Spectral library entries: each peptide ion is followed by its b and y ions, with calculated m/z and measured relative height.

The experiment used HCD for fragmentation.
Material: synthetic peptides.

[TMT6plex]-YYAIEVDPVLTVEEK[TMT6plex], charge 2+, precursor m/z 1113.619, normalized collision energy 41
(376.276 47%) [y1], (393.234 78%) [b1], (505.318 30%) [y2], (556.297 76%) [b2], (627.334 100%) [b3]
(634.361 26%) [y3], (733.429 17%) [y4], (740.418 45%) [b4], (834.477 24%) [y5], (869.461 60%) [b5]
(947.561 19%) [y6], (968.529 17%) [b6], (1046.630 2%) [y7], (1083.556 53%) [b7], (1143.682 35%) [y8]
(1258.709 8%) [y9], (1279.677 6%) [b9], (1486.820 2%) [y11], (1599.904 2%) [y12]

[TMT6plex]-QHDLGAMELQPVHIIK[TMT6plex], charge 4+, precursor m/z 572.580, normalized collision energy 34
(248.147 14%) [b2 2+], (305.661 100%) [b3 2+], (358.229 10%) [b1], (362.203 20%) [b4 2+], (370.255 21%) [y4 2+]
(376.276 20%) [y1], (390.714 67%) [b5 2+], (419.789 1%) [y5 2+], (426.232 40%) [b6 2+], (468.316 27%) [y6 2+]
(489.360 39%) [y2], (491.753 8%) [b7 2+], (495.288 9%) [b2], (532.345 2%) [y7 2+], (556.274 28%) [b8 2+]
(562.626 2%) [b13 3+], (588.887 11%) [y8 2+], (602.444 23%) [y3], (610.315 20%) [b3], (612.816 8%) [b9 2+]
(653.408 13%) [y9 2+], (676.845 7%) [b10 2+], (718.928 14%) [y10 2+], (723.399 3%) [b4], (739.503 16%) [y4]
(754.447 5%) [y11 2+], (780.420 5%) [b5], (782.958 16%) [y12 2+], (838.571 2%) [y5], (839.500 3%) [y13 2+]
(851.457 7%) [b6], (935.624 17%) [y6], (982.498 1%) [b7], (1111.540 1%) [b8]

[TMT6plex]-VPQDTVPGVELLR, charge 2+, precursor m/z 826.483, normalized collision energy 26
(175.119 6%) [y1], (329.239 100%) [b1], (401.287 5%) [y3], (554.350 1%) [b3], (662.367 16%) [y12 2+]
(669.377 17%) [b4], (770.425 2%) [b5], (783.472 13%) [y7], (869.493 10%) [b6], (882.541 2%) [y8]
(983.588 14%) [y9], (1098.615 2%) [y10], (1251.678 2%) [b10], (1323.727 52%) [y12], (1477.846 2%) [b12]

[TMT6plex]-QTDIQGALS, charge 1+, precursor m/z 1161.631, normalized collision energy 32
(358.229 18%) [b1], (459.276 8%) [b2], (574.303 100%) [b3], (687.387 36%) [b4], (815.446 44%) [b5]
(872.468 35%) [b6], (943.505 57%) [b7], (1056.589 36%) [b8]

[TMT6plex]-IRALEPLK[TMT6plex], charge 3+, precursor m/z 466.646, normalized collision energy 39
(250.181 28%) [b2 2+], (285.700 13%) [b3 2+], (293.710 33%) [y3 2+], (342.242 16%) [b4 2+], (343.254 10%) [b1]
(376.276 93%) [y1], (406.763 93%) [b5 2+], (455.290 28%) [b6 2+], (489.360 47%) [y2], (499.355 5%) [b2]
(511.832 8%) [b7 2+], (570.393 2%) [b3], (586.413 100%) [y3], (683.477 3%) [b4], (715.455 6%) [y4]
(812.519 12%) [b5], (828.539 2%) [y5], (899.576 2%) [y6], (1022.656 3%) [b7]

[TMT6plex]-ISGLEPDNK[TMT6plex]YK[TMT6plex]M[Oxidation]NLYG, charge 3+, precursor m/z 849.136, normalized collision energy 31
(343.254 80%) [b1], (430.286 20%) [b2], (487.308 10%) [b3], (600.392 30%) [b4], (706.911 30%) [b9 2+]
(729.434 100%) [b5], (788.443 20%) [b10 2+], (802.947 90%) [y9 2+], (908.987 30%) [y11 2+], (941.514 80%) [b7]
(1102.077 20%) [y15 2+], (1154.153 10%) [b14 2+]

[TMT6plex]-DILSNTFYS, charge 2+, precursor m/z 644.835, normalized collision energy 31
(269.113 32%) [y2], (345.197 4%) [b1], (458.281 15%) [b2], (571.365 41%) [b3], (658.397 27%) [b4]
(772.440 44%) [b5], (873.488 100%) [b6], (1020.556 51%) [b7]

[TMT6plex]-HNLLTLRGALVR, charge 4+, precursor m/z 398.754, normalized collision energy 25
(175.119 5%) [y1], (184.118 7%) [b1 2+], (241.140 37%) [b2 2+], (274.187 1%) [y2], (297.682 23%) [b3 2+]
(354.224 2%) [b4 2+], (367.229 23%) [b1], (387.271 1%) [y3], (392.761 11%) [y7 2+], (443.285 100%) [y8 2+]
(481.272 25%) [b2], (499.827 96%) [y9 2+], (515.330 3%) [y5], (556.369 15%) [y10 2+], (594.356 8%) [b3]
(613.391 6%) [y11 2+]

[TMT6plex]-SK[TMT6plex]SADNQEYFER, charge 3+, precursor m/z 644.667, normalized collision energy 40
(175.119 99%) [y1], (226.119 5%) [y3 2+], (304.162 9%) [y2], (317.202 12%) [b1], (337.734 9%) [b2 2+]
(381.250 15%) [b3 2+], (416.768 16%) [b4 2+], (451.230 13%) [y3], (474.282 100%) [b5 2+], (531.303 34%) [b6 2+]
(595.333 50%) [b7 2+], (614.293 38%) [y4], (659.854 78%) [b8 2+], (674.460 1%) [b2], (741.385 15%) [b9 2+]
(743.336 11%) [y5], (761.492 1%) [b3], (808.399 4%) [y11 2+], (814.920 2%) [b10 2+], (871.394 9%) [y6]
(879.441 14%) [b11 2+], (947.556 5%) [b5], (985.437 51%) [y7], (1061.599 4%) [b6], (1100.464 8%) [y8]
(1171.501 6%) [y9], (1189.658 1%) [b7], (1258.533 10%) [y10], (1318.700 2%) [b8]

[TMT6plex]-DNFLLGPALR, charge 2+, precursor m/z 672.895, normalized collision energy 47
(175.119 100%) [y1], (288.203 9%) [y2], (345.197 55%) [b1], (359.240 2%) [y3], (456.293 13%) [y4]
(459.240 65%) [b2], (513.314 20%) [y5], (606.308 93%) [b3], (626.398 10%) [y6], (719.393 53%) [b4]
(739.482 6%) [y7], (832.477 13%) [b5], (886.551 4%) [y8], (889.498 20%) [b6], (1000.594 13%) [y9]

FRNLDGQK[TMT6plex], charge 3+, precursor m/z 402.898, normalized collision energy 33
(209.614 2%) [b3 2+], (266.156 27%) [b4 2+], (304.177 10%) [b2], (323.669 3%) [b5 2+], (352.180 3%) [b6 2+]
(376.276 100%) [y1], (418.220 39%) [b3], (504.334 7%) [y2], (531.304 21%) [b4], (561.356 13%) [y3]
(646.331 21%) [b5], (676.383 2%) [y4], (703.352 12%) [b6]

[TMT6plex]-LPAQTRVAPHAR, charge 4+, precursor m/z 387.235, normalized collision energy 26
(175.119 15%) [y1], (192.111 2%) [y3 2+], (240.638 17%) [y4 2+], (246.156 50%) [y2], (276.156 2%) [y5 2+]
(343.254 54%) [b1], (345.865 2%) [y9 3+], (383.215 47%) [y3], (401.895 15%) [y11 3+], (403.741 2%) [y7 2+]
(434.261 6%) [b10 3+], (448.779 17%) [b6 2+], (454.265 24%) [y8 2+], (480.268 19%) [y4], (498.314 21%) [b7 2+]
(511.344 15%) [b3], (518.294 30%) [y9 2+], (533.832 100%) [b8 2+], (551.305 3%) [y5], (553.812 11%) [y10 2+]
(582.359 18%) [b9 2+], (602.339 18%) [y11 2+], (639.403 1%) [b4], (650.373 3%) [y6]